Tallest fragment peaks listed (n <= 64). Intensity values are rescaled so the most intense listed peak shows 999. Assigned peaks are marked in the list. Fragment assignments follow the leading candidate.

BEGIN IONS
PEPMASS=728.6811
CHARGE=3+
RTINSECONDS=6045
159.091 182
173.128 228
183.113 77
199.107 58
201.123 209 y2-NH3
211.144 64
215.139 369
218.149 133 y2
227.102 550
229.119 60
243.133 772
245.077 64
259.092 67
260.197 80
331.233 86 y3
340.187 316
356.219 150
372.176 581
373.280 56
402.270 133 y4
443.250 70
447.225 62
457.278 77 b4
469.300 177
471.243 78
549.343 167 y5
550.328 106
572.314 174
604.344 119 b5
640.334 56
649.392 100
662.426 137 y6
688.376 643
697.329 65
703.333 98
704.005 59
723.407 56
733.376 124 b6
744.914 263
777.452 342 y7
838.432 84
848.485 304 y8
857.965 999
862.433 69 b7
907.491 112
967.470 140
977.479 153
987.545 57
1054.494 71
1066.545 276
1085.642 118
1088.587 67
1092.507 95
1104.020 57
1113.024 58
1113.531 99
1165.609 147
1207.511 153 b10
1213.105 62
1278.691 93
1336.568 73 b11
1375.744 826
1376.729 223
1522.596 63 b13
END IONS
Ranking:
- KTNLFEEDDDEADLFAIAK - 99%
PTMs: none
Calculated monoisotopic mass: 2183.0270 Da
Share of listed intensity explained: 19%
Cleavages seen: 12 of 18
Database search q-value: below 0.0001
Source protein: WASH complex subunit 2 (Washc2, Q91Y25)
Observed mass: 2183.021 Da
Residues whose order the peaks leave open: K1-L4, A18-K19
Probably mixed in: IEEVPELPLVVEDKVEGYK, charge 3, m/z 729.06; its peaks: b2 243.133, b3 372.176, b4 471.243, y6 723.407, y7 838.432, y8 967.470, y9 1066.545, y10 1165.609, y11 1278.691, y12 1375.744

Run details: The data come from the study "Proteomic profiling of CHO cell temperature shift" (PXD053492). Species: Cricetulus griseus. Sample details: strain: CHO-K1 (monoclonal antibody producing); material: cells; medium: SFM-II; treatment: 37 °C (no shift). Protease: trypsin. Instrument and fragmentation method: Orbitrap Eclipse, HCD.